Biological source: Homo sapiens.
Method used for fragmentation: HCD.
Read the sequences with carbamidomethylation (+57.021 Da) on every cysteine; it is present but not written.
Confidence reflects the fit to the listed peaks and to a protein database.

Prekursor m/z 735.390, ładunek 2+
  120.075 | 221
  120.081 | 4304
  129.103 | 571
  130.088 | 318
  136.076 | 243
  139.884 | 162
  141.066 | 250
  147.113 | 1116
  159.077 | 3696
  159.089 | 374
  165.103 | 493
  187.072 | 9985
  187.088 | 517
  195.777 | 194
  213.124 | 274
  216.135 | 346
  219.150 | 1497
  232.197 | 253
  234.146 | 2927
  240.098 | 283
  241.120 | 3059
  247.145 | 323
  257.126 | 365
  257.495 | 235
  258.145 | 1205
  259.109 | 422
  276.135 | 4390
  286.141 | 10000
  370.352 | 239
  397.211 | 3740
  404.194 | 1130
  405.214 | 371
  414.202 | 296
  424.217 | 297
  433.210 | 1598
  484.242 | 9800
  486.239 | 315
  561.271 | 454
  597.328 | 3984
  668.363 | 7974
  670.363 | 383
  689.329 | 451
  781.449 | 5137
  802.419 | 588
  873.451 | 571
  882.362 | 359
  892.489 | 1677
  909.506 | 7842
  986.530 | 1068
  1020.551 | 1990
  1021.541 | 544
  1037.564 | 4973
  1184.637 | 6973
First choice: DAVFQQIALSYSK 0.99
Modifications: none
Formula: C67H104N16O21
Matched intensity: 92%
Bond coverage: 11 of 12
Species: Homo sapiens
Neutral mass: 1468.765 Da
Fragment assignments: 147.113 [y1], 234.146 [y2], 397.211 [y3], 484.242 [y4], 597.328 [y5], 668.363 [y6], 781.449 [y7], 909.506 [y8], 1037.564 [y9], 1184.637 [y10], 187.072 [b2], 286.141 [b3], 433.210 [b4], 561.271 [b5], 689.329 [b6], 802.419 [b7], 873.451 [b8], 986.530 [b9], 129.103 [y1-H2O], 130.088 [y1-NH3], 216.135 [y2-H2O], 892.489 [y8-NH3], 1020.551 [y9-NH3], 159.077 [a2], 258.145 [a3], 405.214 [a4], 219.150 [internal-VF-CO], 247.145 [internal-VF], 257.126 [internal-QQ], 276.135 [internal-FQ], 404.194 [internal-FQQ], 120.081 [imm(F)], 136.076 [imm(Y)]